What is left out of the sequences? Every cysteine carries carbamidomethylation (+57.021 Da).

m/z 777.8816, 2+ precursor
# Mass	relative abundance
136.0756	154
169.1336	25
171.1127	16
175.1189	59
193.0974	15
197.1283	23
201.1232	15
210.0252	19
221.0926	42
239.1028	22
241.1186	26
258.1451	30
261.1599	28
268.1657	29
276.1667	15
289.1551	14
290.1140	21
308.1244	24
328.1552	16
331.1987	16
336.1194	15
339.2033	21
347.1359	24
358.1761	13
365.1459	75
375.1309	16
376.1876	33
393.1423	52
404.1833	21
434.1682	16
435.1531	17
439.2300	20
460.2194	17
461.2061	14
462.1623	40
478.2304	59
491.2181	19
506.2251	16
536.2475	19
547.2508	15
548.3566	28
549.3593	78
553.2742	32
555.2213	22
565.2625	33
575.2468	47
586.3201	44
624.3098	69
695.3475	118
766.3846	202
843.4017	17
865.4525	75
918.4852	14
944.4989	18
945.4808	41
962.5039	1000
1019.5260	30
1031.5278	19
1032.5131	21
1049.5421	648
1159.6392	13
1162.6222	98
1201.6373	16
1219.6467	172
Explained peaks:
immonium Y: 136.0756
PV-28 internal: 169.1336
GL internal: 171.1127
y1: 175.1189
GY-28 internal: 193.0974
PV internal: 197.1283
LS internal: 201.1232
GY internal: 221.0926
GLS internal: 258.1451
PVA internal: 268.1657
y2: 276.1667
a3: 308.1244
b3: 336.1194
PVAA internal: 339.2033
a4: 365.1459
b4-18: 375.1309
b4: 393.1423
y3: 439.2300
a5: 478.2304
b5: 506.2251
y4-17: 536.2475
y4: 553.2742
b6-18: 575.2468
y5: 624.3098
y6: 695.3475
y7: 766.3846
y8: 865.4525
y9-18: 944.4989
y9-17: 945.4808
y9: 962.5039
y10-18: 1031.5278
y10-17: 1032.5131
y10: 1049.5421
y11: 1162.6222
y12-18: 1201.6373
y12: 1219.6467
ID: N[Deamidated]GYGLSPVAAANYTR - almost certain
Calculated mass: 1553.7474 Da | Error: +0.8 ppm | Bond coverage: 12 of 14 | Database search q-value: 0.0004

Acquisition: The sample: organism: Cuerna striata; material: spermatostyles (pooled from several males); extract: SDS-PAGE gel slice, in-gel tryptic digest; fraction: gel slice 4. Proteins were digested with trypsin. Spectrometer: Orbitrap Fusion Lumos.